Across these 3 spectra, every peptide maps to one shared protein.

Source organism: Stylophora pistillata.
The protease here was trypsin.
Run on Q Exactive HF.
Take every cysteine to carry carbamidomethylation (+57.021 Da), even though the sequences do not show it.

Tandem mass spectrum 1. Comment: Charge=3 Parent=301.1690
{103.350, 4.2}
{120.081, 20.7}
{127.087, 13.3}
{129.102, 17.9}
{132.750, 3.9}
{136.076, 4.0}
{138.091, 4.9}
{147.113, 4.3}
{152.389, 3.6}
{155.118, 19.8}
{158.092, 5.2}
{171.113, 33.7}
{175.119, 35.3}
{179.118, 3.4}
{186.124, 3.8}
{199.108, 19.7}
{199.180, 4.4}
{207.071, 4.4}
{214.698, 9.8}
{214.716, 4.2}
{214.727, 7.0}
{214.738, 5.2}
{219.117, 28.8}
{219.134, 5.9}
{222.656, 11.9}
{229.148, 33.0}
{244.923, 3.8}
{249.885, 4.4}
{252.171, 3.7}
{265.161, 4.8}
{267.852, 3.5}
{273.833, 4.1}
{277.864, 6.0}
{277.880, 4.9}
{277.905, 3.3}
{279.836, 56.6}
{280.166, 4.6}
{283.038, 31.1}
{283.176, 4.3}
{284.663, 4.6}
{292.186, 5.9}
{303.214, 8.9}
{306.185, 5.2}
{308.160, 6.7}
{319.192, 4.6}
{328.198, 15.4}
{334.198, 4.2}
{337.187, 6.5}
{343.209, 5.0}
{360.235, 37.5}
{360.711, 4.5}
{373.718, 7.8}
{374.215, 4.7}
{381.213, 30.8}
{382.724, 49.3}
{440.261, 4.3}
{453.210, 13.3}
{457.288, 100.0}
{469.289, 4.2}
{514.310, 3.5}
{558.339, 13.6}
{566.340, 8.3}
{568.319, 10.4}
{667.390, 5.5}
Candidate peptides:
- M[+15.9949]VPTPGKR: 99%
Matched peaks:
175.119: y1
303.214: y2
360.235: y3
457.288: y4
229.148: y4++
558.339: y5
328.198: y6++
219.134: y6+++
158.092: y1-NH3
343.209: y3-NH3
440.261: y4-NH3
319.192: y6-H2O++
280.166: b3-CH4SO
381.213: b4-CH4SO
219.117: a2
279.836: p-CH4SO+++
283.176: int(PGK)

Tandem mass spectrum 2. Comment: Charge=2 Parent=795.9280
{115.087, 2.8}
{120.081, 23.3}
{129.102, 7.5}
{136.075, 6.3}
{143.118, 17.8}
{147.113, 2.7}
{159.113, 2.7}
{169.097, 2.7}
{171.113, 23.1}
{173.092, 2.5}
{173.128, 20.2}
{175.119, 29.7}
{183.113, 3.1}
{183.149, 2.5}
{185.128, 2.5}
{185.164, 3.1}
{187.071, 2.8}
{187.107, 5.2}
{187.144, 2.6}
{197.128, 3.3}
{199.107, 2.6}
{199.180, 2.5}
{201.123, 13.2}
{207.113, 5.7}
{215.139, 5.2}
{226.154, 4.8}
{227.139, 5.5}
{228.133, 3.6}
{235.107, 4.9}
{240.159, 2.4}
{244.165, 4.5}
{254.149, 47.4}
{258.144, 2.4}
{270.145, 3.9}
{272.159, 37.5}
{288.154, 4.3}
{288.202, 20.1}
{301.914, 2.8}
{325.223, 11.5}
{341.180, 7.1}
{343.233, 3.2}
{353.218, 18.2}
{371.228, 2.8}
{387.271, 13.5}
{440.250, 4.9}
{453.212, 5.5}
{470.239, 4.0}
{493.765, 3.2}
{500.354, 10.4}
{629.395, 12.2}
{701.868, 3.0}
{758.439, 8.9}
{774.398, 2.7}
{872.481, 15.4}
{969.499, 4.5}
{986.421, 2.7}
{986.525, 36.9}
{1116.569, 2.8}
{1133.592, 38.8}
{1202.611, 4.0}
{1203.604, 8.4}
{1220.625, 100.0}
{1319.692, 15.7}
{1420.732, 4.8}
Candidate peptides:
- GLTVSFNNEELVIR: 99%
Matched peaks:
175.119: y1
288.202: y2
387.271: y3
500.354: y4
629.395: y5
758.439: y6
872.481: y7
986.525: y8
493.765: y8++
1133.592: y9
1220.625: y10
1319.692: y11
1420.732: y12
171.113: b2
272.159: b3
371.228: b4
969.499: y8-NH3
1116.569: y9-NH3
1202.611: y10-H2O
1203.604: y10-NH3
701.868: y12-H2O++
254.149: b3-H2O
353.218: b4-H2O
440.250: b5-H2O
143.118: a2
244.165: a3
343.233: a4
159.113: int(VS-CO)
169.097: int(VS-H2O)
173.128: int(TV-CO)
183.113: int(TV-H2O)
187.107: int(VS)
187.144: int(LT-CO)
197.128: int(LT-H2O)
201.123: int(TV)
207.113: int(SF-CO)
215.139: int(LT)
235.107: int(SF)
270.145: int(TVS-H2O)
288.154: int(TVS)
120.081: immonium F

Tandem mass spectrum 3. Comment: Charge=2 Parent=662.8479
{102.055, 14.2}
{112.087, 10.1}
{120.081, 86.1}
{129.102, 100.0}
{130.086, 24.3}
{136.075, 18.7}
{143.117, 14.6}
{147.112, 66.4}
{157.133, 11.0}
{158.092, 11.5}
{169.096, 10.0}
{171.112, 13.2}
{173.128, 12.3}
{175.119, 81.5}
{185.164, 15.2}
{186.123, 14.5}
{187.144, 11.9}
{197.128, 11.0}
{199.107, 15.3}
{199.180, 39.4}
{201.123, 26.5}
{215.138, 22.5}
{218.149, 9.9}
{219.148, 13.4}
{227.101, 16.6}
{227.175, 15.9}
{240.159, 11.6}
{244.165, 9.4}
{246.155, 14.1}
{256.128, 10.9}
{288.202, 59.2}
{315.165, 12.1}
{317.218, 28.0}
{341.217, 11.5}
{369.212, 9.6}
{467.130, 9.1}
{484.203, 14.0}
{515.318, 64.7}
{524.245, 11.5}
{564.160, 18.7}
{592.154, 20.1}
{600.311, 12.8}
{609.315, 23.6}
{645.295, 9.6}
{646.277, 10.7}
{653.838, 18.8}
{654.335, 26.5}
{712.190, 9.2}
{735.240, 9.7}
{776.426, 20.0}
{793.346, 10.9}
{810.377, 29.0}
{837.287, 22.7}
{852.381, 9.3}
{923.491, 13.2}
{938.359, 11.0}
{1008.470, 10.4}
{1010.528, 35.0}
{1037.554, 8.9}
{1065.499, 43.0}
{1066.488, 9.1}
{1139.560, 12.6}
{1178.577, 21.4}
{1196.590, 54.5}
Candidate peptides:
- KGESFNFPTGIK: 99%
Matched peaks:
147.112: y1
317.218: y3
515.318: y5
776.426: y7
923.491: y8
1010.528: y9
1139.560: y10
1196.590: y11
186.123: b2
315.165: b3
810.377: b7
1008.470: b9
1065.499: b10
1178.577: b11
129.102: y1-H2O
130.086: y1-NH3
169.096: b2-NH3
645.295: b6-H2O
646.277: b6-NH3
793.346: b7-NH3
524.245: b10-H2O++
653.838: p-H2O++
654.335: p-NH3++
143.117: int(GI-CO)
171.112: int(GI)
199.107: int(PT)
256.128: int(PTG)
369.212: int(PTGI)
102.055: immonium E
120.081: immonium F

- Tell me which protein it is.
  Calsyntenin-2 (CLSTN2, A0A2B4S5H8).

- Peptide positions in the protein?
  MVPTPGKR (665-672), KGESFNFPTGIK (767-778), GLTVSFNNEELVIR (784-797).

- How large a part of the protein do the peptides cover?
  In residues: 34 of 993, or 3%.